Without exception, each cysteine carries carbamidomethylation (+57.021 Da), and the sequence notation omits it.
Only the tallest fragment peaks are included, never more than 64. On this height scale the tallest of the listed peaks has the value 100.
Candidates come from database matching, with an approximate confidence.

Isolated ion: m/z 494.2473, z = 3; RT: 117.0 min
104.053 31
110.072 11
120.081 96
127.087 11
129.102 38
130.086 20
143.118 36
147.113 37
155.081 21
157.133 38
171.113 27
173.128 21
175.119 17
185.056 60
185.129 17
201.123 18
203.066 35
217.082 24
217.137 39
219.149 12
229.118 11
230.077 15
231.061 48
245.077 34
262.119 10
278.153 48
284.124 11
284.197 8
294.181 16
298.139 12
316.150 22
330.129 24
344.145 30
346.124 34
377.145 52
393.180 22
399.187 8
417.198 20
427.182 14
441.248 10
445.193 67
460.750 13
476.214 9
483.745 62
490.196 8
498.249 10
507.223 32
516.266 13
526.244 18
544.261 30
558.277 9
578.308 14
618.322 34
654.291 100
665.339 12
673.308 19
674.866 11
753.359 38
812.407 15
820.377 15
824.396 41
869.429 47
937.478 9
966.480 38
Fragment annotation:
  147.113 y1
  278.153 y2
  393.180 y3
  507.223 y4
  654.291 y5
  753.359 y6
  824.396 y7
  937.478 y8
  201.123 b2
  316.150 b3
  445.193 b4
  544.261 b5
  129.102 y1-H2O
  130.086 y1-NH3
  490.196 y4-NH3
  298.139 b3-H2O
  427.182 b4-H2O
  173.128 a2
  417.198 a4
  516.266 a5
  284.197 internal-VIA
  344.145 internal-DEV
  346.124 internal-TDE
  377.145 internal-FND
  476.214 internal-VFND
  104.053 M immonium
  120.081 F immonium
ID: VTDEVIAVFNDMK (prob. 0.90)
Mods: none
Molecular formula: C65H105N15O22S
Theoretical neutral mass: 1479.7279 Da
Precursor mass error: -5.3 ppm
Explained intensity: 51%
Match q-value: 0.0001
Protein's organism: Dicentrarchus labrax
Measured neutral mass: 1479.720 Da

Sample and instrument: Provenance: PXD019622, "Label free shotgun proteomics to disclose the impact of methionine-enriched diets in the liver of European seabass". The sample analysed here came from Dicentrarchus labrax. European seabass juveniles were fed plant-based diets with four dietary methionine levels (0.77%, 1%, 1.36% and 1.66% w/w; 1% is the reference diet) for 85 days in triplicate tanks. Liver proteomes of three fish per tank (nine per diet) were compared by label-free shotgun proteomics to assess the hepatic response to methionine supplementation. Sample details: material: liver; time: 85 days of feeding. Enzyme used for proteolysis: trypsin. Instrument of acquisition: Q Exactive.